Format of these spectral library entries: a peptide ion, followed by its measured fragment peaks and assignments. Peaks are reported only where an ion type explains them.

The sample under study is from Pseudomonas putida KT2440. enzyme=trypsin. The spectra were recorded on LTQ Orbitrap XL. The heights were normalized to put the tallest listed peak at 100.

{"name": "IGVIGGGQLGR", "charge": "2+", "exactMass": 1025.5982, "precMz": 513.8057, "peakList": [[72.081,75,"imm(V)"],[86.097,68,"imm(L/I)"],[171.113,28,"b2+"],[175.118,15,"y1+"],[270.181,50,"b3+"],[379.220,2,"y8++"],[587.322,20,"y6+"],[644.346,100,"y7+"],[757.428,45,"y8+"],[913.512,12,"y10+"]]}
Confidence: 0.99